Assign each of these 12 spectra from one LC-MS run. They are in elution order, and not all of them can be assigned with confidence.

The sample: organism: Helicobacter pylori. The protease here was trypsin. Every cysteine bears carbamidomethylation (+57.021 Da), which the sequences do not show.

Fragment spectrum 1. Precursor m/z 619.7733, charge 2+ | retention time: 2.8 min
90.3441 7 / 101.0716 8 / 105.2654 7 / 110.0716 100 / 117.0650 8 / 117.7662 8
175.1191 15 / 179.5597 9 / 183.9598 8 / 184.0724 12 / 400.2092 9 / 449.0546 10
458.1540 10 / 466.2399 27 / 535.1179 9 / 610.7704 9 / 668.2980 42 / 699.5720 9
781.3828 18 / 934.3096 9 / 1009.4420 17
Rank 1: NDGGNLSDYQR (0.90)
Formula: C49H75N17O21; Backbone bonds with an ion: 4 of 10; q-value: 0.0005; Protein's organism: Helicobacter pylori
Assigned peaks: 175.1191: y1; 466.2399: y3; 668.2980: y5; 781.3828: y6; 610.7704: parent-18^2; 101.0716: Imm-Q

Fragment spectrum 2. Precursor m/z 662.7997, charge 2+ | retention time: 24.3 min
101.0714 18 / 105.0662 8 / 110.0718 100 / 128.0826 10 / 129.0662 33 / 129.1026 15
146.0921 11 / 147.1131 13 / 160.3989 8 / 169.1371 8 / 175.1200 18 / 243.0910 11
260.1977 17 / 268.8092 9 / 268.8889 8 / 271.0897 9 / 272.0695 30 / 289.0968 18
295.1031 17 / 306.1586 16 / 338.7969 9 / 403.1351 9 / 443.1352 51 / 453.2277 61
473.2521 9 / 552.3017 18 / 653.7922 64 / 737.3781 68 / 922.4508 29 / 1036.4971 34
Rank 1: QCNGQGQVFMR (0.99)
Formula: C53H85N19O17S2; Backbone bonds with an ion: 7 of 10; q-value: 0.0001; Protein's organism: Helicobacter pylori
Assigned peaks: 175.1200: y1; 306.1586: y2; 453.2277: y3; 552.3017: y4; 737.3781: y6; 922.4508: y8; 1036.4971: y9; 289.0968: b2; 403.1351: b3; 271.0897: b2-18; 272.0695: b2-17; 443.1352: b4-17; 101.0714: a1; 653.7922: parent-18^2

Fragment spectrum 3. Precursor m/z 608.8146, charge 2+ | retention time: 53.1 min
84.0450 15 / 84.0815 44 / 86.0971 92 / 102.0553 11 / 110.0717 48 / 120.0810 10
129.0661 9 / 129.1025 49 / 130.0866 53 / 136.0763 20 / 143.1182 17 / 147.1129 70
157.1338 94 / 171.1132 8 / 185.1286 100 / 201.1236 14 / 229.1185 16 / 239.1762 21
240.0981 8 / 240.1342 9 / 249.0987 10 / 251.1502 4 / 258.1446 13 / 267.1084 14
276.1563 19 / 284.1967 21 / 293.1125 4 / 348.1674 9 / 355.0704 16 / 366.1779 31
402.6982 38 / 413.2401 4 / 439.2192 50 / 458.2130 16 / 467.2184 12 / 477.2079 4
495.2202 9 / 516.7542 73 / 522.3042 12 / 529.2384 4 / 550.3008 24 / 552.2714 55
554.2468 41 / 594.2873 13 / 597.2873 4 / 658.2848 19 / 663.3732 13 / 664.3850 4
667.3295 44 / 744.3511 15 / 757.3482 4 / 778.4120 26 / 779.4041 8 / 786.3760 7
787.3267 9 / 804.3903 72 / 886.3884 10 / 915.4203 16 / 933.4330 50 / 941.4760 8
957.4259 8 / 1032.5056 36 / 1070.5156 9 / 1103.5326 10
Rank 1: LAVEHLDYEK (0.99)
Formula: C55H85N13O18; Backbone bonds with an ion: 9 of 9; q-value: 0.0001; Protein's organism: Helicobacter pylori
Assigned peaks: 147.1129: y1; 276.1563: y2; 439.2192: y3; 554.2468: y4; 667.3295: y5; 804.3903: y6; 402.6982: y6^2; 933.4330: y7; 467.2184: y7^2; 1032.5056: y8; 516.7542: y8^2; 1103.5326: y9; 552.2714: y9^2; 185.1286: b2; 284.1967: b3; 413.2401: b4; 550.3008: b5; 778.4120: b7; 941.4760: b8; 1070.5156: b9; 129.1025: y1-18; 130.0866: y1-17; 258.1446: y2-18; 786.3760: y6-18; 915.4203: y7-18; 458.2130: y7-18^2; 157.1338: a2; 522.3042: a5; 143.1182: internal-AV-28; 171.1132: internal-AV; 201.1236: internal-VE-28; 229.1185: internal-VE; 249.0987: internal-EH-18; 251.1502: internal-HL; 267.1084: internal-EH; 293.1125: internal-YE; 348.1674: internal-VEH-18; 366.1779: internal-VEH; 495.2202: internal-EHLD; 529.2384: internal-HLDY; 84.0450: Imm-E-18; 84.0815: Imm-K-17; 86.0971: Imm-L/I; 102.0553: Imm-E; 110.0717: Imm-H; 136.0763: Imm-Y

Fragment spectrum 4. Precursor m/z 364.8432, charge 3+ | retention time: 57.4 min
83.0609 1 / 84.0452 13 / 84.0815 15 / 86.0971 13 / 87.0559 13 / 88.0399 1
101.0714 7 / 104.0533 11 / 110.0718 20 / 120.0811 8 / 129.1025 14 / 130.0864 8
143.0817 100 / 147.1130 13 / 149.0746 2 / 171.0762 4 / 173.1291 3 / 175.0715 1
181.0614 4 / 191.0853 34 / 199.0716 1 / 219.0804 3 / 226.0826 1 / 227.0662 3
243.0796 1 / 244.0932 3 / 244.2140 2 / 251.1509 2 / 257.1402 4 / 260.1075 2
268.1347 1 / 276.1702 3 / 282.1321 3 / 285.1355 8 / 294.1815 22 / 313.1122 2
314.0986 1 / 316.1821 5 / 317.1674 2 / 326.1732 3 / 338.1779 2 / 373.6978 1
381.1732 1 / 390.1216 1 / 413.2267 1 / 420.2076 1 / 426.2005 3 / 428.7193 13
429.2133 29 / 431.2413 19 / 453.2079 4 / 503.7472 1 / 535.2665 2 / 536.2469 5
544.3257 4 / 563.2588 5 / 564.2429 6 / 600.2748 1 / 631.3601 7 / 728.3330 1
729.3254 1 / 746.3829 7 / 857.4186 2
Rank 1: SMQDSLHFK (0.99)
Formula: C47H73N13O15S; Backbone bonds with an ion: 7 of 8; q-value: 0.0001
Assigned peaks: 147.1130: y1; 294.1815: y2; 431.2413: y3; 544.3257: y4; 631.3601: y5; 316.1821: y5^2; 746.3829: y6; 373.6978: y6^2; 219.0804: b2; 129.1025: y1-18; 130.0864: y1-17; 276.1702: y2-18; 857.4186: y7-17; 428.7193: y7-18^2; 429.2133: y7-17^2; 191.0853: a2; 244.0932: internal-QD; 251.1509: internal-LH; 257.1402: internal-HF-28; 260.1075: internal-MQ; 285.1355: internal-HF; 453.2079: internal-DSLH; 84.0452: Imm-Q-17; 84.0815: Imm-K-17; 86.0971: Imm-L/I; 88.0399: Imm-D; 101.0714: Imm-Q; 104.0533: Imm-M; 110.0718: Imm-H; 120.0811: Imm-F

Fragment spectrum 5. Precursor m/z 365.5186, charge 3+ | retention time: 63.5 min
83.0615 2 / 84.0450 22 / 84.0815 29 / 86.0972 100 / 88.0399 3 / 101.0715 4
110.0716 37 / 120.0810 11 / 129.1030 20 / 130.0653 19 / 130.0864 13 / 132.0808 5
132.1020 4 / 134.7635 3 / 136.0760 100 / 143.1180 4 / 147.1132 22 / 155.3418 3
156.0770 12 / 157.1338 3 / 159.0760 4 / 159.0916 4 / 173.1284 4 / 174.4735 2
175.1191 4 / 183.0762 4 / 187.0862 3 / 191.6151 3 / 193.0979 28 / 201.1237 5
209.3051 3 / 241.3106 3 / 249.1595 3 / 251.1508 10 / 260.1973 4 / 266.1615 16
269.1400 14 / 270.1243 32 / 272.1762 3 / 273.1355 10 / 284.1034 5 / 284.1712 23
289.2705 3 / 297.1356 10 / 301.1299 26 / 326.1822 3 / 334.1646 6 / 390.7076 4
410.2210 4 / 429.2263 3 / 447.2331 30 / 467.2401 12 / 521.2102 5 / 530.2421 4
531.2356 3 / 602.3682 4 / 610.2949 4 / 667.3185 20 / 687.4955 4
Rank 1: QWLGYYHK (0.99)
Formula: C54H71N13O12; Backbone bonds with an ion: 6 of 7; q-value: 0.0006
Assigned peaks: 147.1132: y1; 284.1712: y2; 447.2331: y3; 610.2949: y4; 667.3185: y5; 334.1646: y5^2; 390.7076: y6^2; 129.1030: y1-18; 130.0864: y1-17; 266.1615: y2-18; 429.2263: y3-18; 297.1356: b2-18; 410.2210: b3-18; 467.2401: b4-18; 101.0715: a1; 273.1355: internal-YH-28; 301.1299: internal-YH; 521.2102: internal-GYYH; 84.0450: Imm-Q-17; 84.0815: Imm-K-17; 86.0972: Imm-L/I; 110.0716: Imm-H; 136.0760: Imm-Y; 159.0916: Imm-W

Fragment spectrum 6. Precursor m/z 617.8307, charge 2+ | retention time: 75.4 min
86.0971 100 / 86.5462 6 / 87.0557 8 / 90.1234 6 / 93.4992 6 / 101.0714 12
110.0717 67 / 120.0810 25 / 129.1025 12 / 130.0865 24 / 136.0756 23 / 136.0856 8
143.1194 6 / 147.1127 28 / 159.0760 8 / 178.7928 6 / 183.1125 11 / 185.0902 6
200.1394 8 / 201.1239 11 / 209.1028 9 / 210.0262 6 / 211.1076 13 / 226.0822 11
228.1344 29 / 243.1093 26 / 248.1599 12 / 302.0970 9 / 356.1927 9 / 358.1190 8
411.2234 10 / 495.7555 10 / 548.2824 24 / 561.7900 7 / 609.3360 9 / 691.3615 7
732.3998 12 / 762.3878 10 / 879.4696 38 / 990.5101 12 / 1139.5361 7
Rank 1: INQFLAHYTK (0.99)
Formula: C58H87N15O15; Backbone bonds with an ion: 7 of 9; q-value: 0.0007; Protein's organism: Helicobacter pylori
Assigned peaks: 147.1127: y1; 248.1599: y2; 411.2234: y3; 548.2824: y4; 732.3998: y6; 879.4696: y7; 228.1344: b2; 356.1927: b3; 129.1025: y1-18; 130.0865: y1-17; 990.5101: y8-17; 495.7555: y8-17^2; 211.1076: b2-17; 200.1394: a2; 209.1028: internal-AH; 243.1093: internal-NQ; 86.0971: Imm-L/I; 87.0557: Imm-N; 101.0714: Imm-Q; 110.0717: Imm-H; 120.0810: Imm-F; 136.0756: Imm-Y

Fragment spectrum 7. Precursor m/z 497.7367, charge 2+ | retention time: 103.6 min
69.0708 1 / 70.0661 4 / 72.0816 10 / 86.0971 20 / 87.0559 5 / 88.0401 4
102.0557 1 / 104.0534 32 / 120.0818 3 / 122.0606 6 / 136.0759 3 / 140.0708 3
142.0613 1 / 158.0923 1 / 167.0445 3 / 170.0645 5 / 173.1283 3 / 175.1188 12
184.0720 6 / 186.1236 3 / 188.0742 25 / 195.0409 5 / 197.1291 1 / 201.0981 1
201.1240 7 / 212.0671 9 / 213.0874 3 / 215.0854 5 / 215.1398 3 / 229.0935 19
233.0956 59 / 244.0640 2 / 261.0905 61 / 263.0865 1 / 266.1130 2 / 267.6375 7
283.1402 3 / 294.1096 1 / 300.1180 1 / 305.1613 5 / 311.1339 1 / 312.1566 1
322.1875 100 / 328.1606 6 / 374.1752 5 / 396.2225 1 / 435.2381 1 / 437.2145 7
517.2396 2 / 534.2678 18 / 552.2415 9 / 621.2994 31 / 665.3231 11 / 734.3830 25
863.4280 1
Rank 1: MEISPDFR (0.99)
Formula: C43H67N11O14S; Backbone bonds with an ion: 7 of 7; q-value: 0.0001; Protein's organism: Helicobacter pylori
Assigned peaks: 175.1188: y1; 322.1875: y2; 437.2145: y3; 534.2678: y4; 267.6375: y4^2; 621.2994: y5; 734.3830: y6; 863.4280: y7; 261.0905: b2; 374.1752: b3; 158.0923: y1-17; 305.1613: y2-17; 517.2396: y4-17; 233.0956: a2; 173.1283: internal-IS-28; 201.1240: internal-IS; 213.0874: internal-PD; 300.1180: internal-SPD; 70.0661: Imm-P; 86.0971: Imm-L/I; 88.0401: Imm-D; 102.0557: Imm-E; 104.0534: Imm-M; 120.0818: Imm-F

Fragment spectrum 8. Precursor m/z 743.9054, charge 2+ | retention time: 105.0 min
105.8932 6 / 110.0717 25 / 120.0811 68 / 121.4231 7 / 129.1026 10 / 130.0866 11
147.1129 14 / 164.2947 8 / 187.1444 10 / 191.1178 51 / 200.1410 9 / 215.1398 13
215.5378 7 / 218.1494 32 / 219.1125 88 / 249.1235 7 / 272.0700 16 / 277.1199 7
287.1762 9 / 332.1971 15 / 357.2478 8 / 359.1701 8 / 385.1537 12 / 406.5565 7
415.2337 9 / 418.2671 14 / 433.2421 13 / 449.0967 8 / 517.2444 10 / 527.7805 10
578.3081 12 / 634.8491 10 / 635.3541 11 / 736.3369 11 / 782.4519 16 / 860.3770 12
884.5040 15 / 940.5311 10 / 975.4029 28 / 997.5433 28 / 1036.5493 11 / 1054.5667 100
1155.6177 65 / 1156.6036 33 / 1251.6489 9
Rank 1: FALTGGGTGGHLSIAK (0.99)
Formula: C66H107N19O20; Backbone bonds with an ion: 9 of 15; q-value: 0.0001; Protein's organism: Helicobacter pylori
Assigned peaks: 147.1129: y1; 218.1494: y2; 418.2671: y4; 782.4519: y8; 940.5311: y10; 997.5433: y11; 1054.5667: y12; 527.7805: y12^2; 1155.6177: y13; 578.3081: y13^2; 634.8491: y14^2; 219.1125: b2; 332.1971: b3; 433.2421: b4; 129.1026: y1-18; 130.0866: y1-17; 200.1410: y2-18; 1036.5493: y12-18; 415.2337: b4-18; 1251.6489: b14-18; 191.1178: a2; 187.1444: internal-LT-28; 215.1398: internal-LT; 110.0717: Imm-H; 120.0811: Imm-F; 635.3541: y14^2 13C

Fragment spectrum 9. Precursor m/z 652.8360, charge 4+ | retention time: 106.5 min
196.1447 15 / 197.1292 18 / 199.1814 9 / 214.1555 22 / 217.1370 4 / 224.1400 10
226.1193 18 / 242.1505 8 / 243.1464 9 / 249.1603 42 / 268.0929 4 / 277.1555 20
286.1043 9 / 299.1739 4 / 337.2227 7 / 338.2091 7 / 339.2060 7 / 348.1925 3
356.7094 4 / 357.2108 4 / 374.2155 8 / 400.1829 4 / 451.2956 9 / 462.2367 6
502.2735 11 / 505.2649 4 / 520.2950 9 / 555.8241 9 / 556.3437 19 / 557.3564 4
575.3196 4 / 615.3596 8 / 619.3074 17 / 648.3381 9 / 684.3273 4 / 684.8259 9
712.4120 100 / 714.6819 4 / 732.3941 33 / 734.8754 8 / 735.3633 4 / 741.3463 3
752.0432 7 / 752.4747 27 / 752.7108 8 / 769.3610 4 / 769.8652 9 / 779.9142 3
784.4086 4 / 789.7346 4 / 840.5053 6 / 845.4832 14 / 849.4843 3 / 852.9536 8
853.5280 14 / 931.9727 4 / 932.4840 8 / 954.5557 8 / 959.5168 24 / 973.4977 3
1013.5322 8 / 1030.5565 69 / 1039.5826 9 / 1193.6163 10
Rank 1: QIIIMM(+15.99)ASHVNEDGVNKPIQAGAR (0.55) or QIIIM(+15.99)MASHVNEDGVNKPIQAGAR (0.40)
Localization is not certain.
Assigned peaks for the first candidate: 374.2155: y4; 502.2735: y5; 615.3596: y6; 712.4120: y7; 356.7094: y7^2; 840.5053: y8; 954.5557: y9; 555.8241: y11^2; 734.8754: y14^2; 784.4086: y15^2; 852.9536: y16^2; 931.9727: y18^2; 752.0432: y21^3; 789.7346: y22^3; 242.1505: b2; 348.1925: y7-17^2; 224.1400: b2-18; 337.2227: b3-18; 338.2091: b3-17; 451.2956: b4-17; 619.3074: b11-17^2; 741.3463: b13-17^2; 769.3610: b14-18^2; 214.1555: a2; 648.3381: parent-18^4; 339.2060: internal-PIQ

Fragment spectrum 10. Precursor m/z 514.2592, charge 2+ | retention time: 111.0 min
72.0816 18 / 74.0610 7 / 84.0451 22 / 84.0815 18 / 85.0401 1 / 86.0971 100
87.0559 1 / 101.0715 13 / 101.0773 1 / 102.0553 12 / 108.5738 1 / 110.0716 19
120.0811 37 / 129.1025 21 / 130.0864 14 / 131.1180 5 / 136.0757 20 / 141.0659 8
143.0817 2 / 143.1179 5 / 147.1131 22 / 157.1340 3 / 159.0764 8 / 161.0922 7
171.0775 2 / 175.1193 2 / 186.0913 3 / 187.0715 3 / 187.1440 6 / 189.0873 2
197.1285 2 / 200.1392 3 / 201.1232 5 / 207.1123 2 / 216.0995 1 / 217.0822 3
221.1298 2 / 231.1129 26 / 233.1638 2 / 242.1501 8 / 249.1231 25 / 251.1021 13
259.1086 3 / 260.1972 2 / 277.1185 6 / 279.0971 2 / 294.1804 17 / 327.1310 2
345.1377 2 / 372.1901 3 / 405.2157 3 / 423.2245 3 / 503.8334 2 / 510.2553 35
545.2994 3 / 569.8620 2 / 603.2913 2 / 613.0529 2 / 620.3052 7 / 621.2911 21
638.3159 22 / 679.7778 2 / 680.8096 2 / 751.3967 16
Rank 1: EFLQSEFK (0.99)
Formula: C48H70N10O15; Backbone bonds with an ion: 6 of 7; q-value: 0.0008; Protein's organism: Helicobacter pylori
Assigned peaks: 147.1131: y1; 294.1804: y2; 423.2245: y3; 510.2553: y4; 638.3159: y5; 751.3967: y6; 277.1185: b2; 129.1025: y1-18; 130.0864: y1-17; 405.2157: y3-18; 620.3052: y5-18; 621.2911: y5-17; 259.1086: b2-18; 372.1901: b3-18; 102.0553: a1; 249.1231: a2; 189.0873: internal-SE-28; 216.0995: internal-QS; 217.0822: internal-SE; 242.1501: internal-LQ; 327.1310: internal-QSE-18; 345.1377: internal-QSE; 84.0451: Imm-E-18; 84.0815: Imm-K-17; 86.0971: Imm-L/I; 101.0715: Imm-Q; 120.0811: Imm-F

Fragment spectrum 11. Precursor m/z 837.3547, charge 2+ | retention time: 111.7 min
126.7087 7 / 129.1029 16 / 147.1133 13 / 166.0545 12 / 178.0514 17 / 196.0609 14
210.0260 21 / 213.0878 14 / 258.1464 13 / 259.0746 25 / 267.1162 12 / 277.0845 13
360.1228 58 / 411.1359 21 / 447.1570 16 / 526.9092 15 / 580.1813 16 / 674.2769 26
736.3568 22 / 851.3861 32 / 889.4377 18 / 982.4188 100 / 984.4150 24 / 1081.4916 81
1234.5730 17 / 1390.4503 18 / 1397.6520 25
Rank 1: EM(+15.99)TSQVMDTMDIEK (0.90)
Formula: C66H112N16O28S3; Backbone bonds with an ion: 6 of 13; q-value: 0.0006
Assigned peaks: 147.1133: y1; 736.3568: y6; 851.3861: y7; 982.4188: y8; 1081.4916: y9; 1397.6520: y12; 277.0845: b2; 129.1029: y1-18; 258.1464: y2-18; 213.0878: b2-64; 259.0746: b2-18; 360.1228: b3-18; 447.1570: b4-18; 674.2769: b6-18

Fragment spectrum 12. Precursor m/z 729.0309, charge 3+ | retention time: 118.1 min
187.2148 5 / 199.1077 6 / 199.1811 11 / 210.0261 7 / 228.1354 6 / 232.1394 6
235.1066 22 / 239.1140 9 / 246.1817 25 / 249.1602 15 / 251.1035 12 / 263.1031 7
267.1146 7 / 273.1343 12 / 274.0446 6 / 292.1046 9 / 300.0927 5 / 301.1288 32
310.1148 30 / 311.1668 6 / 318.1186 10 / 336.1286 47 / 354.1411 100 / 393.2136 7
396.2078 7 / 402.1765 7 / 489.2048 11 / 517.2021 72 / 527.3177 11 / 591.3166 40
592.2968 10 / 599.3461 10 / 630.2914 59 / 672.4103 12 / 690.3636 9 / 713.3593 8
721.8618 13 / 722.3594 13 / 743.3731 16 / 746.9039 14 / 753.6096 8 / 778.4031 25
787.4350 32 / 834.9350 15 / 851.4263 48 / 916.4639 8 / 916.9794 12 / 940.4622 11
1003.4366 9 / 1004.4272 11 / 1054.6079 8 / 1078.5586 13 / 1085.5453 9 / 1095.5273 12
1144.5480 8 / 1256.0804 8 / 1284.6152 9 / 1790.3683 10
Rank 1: DTHYLLGTAAGPHPYPTM(+15.99)VK (0.99)
Formula: C99H149N25O29S; Backbone bonds with an ion: 10 of 19; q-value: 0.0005; Protein's organism: Helicobacter pylori
Assigned peaks: 246.1817: y2; 393.2136: y3; 591.3166: y5; 851.4263: y7; 1085.5453: y9; 1284.6152: y12; 721.8618: y14^2; 778.4031: y15^2; 834.9350: y16^2; 916.4639: y17^2; 354.1411: b3; 517.2021: b4; 630.2914: b5; 743.3731: b6; 527.3177: y5-64; 787.4350: y7-64; 713.3593: y14-17^2; 336.1286: b3-18; 199.1077: internal-PT; 239.1140: internal-TH; 273.1343: internal-HY-28; 301.1288: internal-HY; 402.1765: internal-THY; 722.3594: y14^2 13C